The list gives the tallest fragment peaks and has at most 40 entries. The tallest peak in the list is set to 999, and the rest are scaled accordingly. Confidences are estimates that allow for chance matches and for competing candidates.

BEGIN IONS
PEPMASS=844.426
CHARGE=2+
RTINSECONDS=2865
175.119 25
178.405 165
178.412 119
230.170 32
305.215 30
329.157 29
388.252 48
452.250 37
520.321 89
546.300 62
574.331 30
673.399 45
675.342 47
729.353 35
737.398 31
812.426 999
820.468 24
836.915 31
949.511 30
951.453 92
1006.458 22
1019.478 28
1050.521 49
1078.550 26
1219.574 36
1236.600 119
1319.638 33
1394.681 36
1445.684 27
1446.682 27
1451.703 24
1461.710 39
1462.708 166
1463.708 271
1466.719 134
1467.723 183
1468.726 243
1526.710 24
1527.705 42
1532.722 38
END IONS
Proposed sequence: [TMTpro]-M[Oxidation]WVFEETVNGR [high]
Modifications: a TMTpro tag on the N-terminus and oxidation on M1
Formula: C69[13C]7H115N17[15N]2O22S
Backbone bonds with an ion: 6 of 10
Species: Homo sapiens
Order not fixed by the main ion series: F4-E5, T7-G10
Peak labels:
m/z 812.43: parent-CH4SO²⁺
m/z 1236.60: y10
m/z 951.45: y8
m/z 546.30: y5
m/z 1050.52: y9
m/z 675.34: y6
m/z 673.40: b3-CH4SO
m/z 452.25: b1
m/z 1219.57: y10-NH3
m/z 737.40: b3
m/z 305.22: tag ion
m/z 949.51: b5-CH4SO
m/z 574.33: b2-CH4SO
m/z 329.16: y3-NH3
m/z 1078.55: b6-CH4SO
m/z 175.12: y1
m/z 820.47: b4-CH4SO

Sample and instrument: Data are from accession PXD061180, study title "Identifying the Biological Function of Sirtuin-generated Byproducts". Sample: Homo sapiens. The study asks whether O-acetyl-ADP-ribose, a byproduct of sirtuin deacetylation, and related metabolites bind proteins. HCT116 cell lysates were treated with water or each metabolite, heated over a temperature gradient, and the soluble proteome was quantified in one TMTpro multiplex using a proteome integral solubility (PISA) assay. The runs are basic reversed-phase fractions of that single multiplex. The sample: strain: HCT116; material: cell lysate; extract: soluble fraction after 48-58 °C heat gradient; multiplexed treatments: water control, O-acetyl-ADP-ribose, ADP-ribose, nicotinamide, NAD, AMP (1 mM each). The digest was prepared with trypsin. Note that the data were acquired on Orbitrap Fusion Lumos with HCD fragmentation.